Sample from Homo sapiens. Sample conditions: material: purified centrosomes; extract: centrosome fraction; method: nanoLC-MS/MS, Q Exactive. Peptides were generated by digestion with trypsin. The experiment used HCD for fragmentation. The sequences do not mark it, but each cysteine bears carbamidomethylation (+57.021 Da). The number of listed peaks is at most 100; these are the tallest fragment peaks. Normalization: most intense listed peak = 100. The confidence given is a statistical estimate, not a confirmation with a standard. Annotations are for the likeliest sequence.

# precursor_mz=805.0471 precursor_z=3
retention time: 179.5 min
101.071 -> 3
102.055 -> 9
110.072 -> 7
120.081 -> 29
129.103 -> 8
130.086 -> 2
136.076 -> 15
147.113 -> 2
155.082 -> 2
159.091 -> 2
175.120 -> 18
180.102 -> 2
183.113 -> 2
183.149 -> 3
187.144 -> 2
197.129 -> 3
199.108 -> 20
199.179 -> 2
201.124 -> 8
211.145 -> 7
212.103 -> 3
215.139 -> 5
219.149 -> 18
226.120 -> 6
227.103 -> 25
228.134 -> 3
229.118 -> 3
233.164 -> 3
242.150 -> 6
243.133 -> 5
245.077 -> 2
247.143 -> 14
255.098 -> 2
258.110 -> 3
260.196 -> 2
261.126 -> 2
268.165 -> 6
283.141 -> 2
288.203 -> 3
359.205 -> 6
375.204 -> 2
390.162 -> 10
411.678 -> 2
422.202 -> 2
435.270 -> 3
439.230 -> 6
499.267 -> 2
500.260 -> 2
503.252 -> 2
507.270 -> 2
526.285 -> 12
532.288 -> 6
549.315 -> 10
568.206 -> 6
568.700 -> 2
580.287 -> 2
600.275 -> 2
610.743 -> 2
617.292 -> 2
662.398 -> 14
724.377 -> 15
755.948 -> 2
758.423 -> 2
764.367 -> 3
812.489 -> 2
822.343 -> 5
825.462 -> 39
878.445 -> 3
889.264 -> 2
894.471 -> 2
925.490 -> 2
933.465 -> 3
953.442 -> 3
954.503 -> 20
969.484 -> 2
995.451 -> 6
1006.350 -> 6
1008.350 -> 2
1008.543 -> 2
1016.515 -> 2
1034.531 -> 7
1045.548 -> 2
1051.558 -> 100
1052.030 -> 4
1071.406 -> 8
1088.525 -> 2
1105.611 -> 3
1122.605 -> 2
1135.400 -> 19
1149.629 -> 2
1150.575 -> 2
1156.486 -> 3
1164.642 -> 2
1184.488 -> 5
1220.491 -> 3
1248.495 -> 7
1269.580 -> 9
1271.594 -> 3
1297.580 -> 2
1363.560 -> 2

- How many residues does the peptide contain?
  Residues: 19.

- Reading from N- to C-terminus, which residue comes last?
  It is arginine (R).

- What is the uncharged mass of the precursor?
  In daltons, 2412.119, from (m/z − 1.00728) × 3.

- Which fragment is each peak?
  E immonium = 102.06, F immonium = 120.08, Y immonium = 136.08, y1 = 175.12, int IP-CO = 183.15, int PE-CO = 199.11, a2 = 201.12, int IP = 211.15, int EL-CO = 215.14, int PE = 227.10, int LN = 228.13, b2 = 229.12, int EL = 243.13, int IM[+15.9949] = 261.13, y2 = 288.20, int LNF = 375.20, y3 = 435.27, int IPEY = 503.25, y8 2+ = 526.29, y4-NH3 = 532.29, y4 = 549.32, int PEYLN = 617.29, y5 = 662.40, int PEYLNF = 764.37, y6 = 825.46, y7 = 954.50, y8-NH3 = 1034.53, y8 = 1051.56, y9 = 1164.64

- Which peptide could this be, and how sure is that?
  DLIM[+15.9949]DNCEELIPEYLNFIR
Certainty: 90%
Other candidates: none

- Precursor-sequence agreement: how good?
  Referenced to the computed m/z of 805.0520, the error is -6.1 ppm.

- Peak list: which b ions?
  b2.

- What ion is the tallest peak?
  The peak at m/z 1051.558 is the ion y8, which here means the last 8 residues (PEYLNFIR), charge 1+.